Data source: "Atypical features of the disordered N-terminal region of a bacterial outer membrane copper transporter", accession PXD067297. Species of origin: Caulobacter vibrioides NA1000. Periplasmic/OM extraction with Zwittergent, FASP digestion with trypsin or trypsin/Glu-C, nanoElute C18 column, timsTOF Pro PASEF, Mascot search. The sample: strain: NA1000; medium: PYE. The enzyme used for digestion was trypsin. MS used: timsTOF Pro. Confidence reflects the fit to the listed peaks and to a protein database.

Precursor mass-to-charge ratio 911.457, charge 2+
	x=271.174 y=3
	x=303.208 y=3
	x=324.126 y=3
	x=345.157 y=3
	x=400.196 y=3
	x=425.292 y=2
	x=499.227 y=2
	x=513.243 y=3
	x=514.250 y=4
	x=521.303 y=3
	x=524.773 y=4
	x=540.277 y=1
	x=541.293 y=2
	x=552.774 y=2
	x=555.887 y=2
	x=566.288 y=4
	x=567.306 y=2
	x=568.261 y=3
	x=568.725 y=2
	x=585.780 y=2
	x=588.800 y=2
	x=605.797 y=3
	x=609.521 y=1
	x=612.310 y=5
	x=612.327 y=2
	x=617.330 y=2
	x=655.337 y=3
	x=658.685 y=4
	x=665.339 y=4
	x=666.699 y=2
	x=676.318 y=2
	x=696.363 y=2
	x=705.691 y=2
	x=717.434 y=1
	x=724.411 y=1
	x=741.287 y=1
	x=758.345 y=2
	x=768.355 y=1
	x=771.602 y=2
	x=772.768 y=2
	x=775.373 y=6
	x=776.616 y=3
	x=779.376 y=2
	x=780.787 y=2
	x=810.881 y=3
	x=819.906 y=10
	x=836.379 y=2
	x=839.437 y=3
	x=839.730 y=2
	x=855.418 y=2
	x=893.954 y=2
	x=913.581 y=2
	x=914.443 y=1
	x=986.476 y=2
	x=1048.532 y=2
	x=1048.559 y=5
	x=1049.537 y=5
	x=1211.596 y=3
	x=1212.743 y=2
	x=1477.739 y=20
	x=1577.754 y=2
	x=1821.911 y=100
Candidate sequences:
* IAC[Carbamidomethyl]PAVYHADLHDLAR	probable
PTMs: carbamidomethylation on C3
Formula: C80H124N24O23S
Monoisotopic mass: 1820.8992 Da
Backbone bonds with an ion: 7 of 15
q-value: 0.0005
Stretches of unproven order: I1-C3, P4-A5, H8-A9, H12-R16
Assigned peaks: 1477.739 y13, 775.373 b7, 612.310 b6, 1211.596 b11, 345.157 b3, 605.797 y10++, 655.337 y11++, 839.437 y7, 513.243 b5, 810.881 y14-NH3++, 724.411 y6